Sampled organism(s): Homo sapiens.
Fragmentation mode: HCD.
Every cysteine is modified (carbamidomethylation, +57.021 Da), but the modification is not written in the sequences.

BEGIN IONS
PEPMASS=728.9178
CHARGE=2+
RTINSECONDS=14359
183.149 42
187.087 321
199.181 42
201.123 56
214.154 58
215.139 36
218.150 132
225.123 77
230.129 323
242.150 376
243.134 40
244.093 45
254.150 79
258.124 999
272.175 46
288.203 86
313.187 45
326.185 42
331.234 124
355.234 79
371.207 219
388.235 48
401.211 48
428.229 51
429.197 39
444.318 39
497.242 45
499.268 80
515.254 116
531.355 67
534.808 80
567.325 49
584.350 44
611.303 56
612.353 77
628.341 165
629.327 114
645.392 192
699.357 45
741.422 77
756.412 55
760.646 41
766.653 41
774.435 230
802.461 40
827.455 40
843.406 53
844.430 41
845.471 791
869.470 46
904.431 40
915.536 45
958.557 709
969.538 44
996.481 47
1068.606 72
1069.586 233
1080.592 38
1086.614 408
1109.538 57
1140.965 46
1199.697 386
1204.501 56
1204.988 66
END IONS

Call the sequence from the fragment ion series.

The neutral mass of the precursor (m/z 728.9178, 2+) is 1455.821 Da.

Reading the y ions from the C-terminus, with water plus a proton (19.018) as the start:
y2 218.150: +199.132 = possibly A + K
y3 331.234: +113.084 = L/I
y4 444.318: +113.084 = L/I
y5 531.355: +87.037 = S
y6 645.392: +114.037 = N
y7 774.435: +129.043 = E
y8 845.471: +71.036 = A
y9 958.557: +113.086 = L/I
y10 1086.614: +128.057 = Q
y11 1199.697: +113.083 = L/I
MH+ minus the last y ion: 257.13 = possibly A + W, or E + K, or R + T

From the N-terminus, the b series, with one proton (1.007) as its origin:
b2 258.124: +257.117 = possibly A + W, or E + Q
b3 371.207: +113.083 = L/I
b4 499.268: +128.061 = Q
b5 612.353: +113.085 = L/I

Result: [257.117]LQLAENSLL[199.132], incomplete where a mass is shown. L = Leu or Ile.

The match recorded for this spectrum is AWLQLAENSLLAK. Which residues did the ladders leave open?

The gap of 257.117 is AW, calculated 257.116.
The gap of 199.132 is AK, calculated 199.132.
The whole peptide comes to 1455.809 Da, against 1455.821 measured.

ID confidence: firm, 99%
Peak annotations:
y2-NH3 201.123
int LQ-CO 214.154
y2 218.150
a2 230.129
int LQ 242.150
int EN 244.093
b2 258.124
int QLA 313.187
y3 331.234
int LQL 355.234
b3 371.207
int WLQ 428.229
y4 444.318
b4 499.268
y5 531.355
y10-H2O 2+ 534.808
b5 612.353
y6 645.392
y7 774.435
y8-H2O 827.455
y8 845.471
y9 958.557
b9-NH3 996.481
y10-H2O 1068.606
y10-NH3 1069.586
y10 1086.614
y11 1199.697